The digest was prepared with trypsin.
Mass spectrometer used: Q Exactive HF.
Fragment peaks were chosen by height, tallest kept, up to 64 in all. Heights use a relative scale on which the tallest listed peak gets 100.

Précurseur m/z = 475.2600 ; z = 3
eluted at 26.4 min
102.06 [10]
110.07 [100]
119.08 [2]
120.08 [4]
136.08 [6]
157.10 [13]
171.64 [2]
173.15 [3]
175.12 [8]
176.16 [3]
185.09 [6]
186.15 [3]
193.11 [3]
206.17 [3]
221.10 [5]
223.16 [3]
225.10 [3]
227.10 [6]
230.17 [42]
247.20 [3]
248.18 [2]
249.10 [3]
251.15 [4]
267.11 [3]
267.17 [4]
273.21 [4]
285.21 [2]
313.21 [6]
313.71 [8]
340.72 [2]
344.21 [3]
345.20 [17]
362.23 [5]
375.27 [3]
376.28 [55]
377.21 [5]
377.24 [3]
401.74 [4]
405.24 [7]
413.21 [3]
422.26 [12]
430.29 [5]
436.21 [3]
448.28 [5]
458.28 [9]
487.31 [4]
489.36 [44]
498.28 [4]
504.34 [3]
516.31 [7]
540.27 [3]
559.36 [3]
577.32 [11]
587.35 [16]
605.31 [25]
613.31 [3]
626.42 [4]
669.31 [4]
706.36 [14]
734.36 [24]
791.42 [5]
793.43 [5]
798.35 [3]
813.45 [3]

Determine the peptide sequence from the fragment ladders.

The neutral mass calculated from the precursor m/z 475.2600 and charge 3+ is 1422.758 Da.

y series, read from the C-terminus, beginning at water plus a proton (19.018):
y1 376.28: +357.26 = K(+229.16)
y2 489.36: +113.08 = L/I
y3 626.42: +137.06 = H
Last y ion to MH+: 797.35 = a gap (residues unknown)

Take a proton (1.007) as the start and read the b series from the N-terminus:
b1 377.21: +376.20 = M(+15.99) with the terminal +229.16
b2 540.27: +163.06 = Y
b3 669.31: +129.04 = E
b4 798.35: +129.04 = E
What is left from the last b ion to MH+ less water: 607.40 = a gap (residues unknown)

The peptide comes out as [+229.1629]-M[+15.9949]YEEHLK[+229.1629], calculated mass 1422.758 Da. These steps cannot tell L from I.

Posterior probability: 0.99
Matched peaks:
376.28 y1 +K[+229.1629]
489.36 y2 +L
626.42 y3 +H
313.71 y3(2+)
377.21 b1 +[+229.1629]-M[+15.9949]
540.27 b2 +Y
669.31 b3 +E
798.35 b4 +E
605.31 b3-64
734.36 b4-64
102.06 imm. E
110.07 imm. H
136.08 imm. Y
230.17 whole tag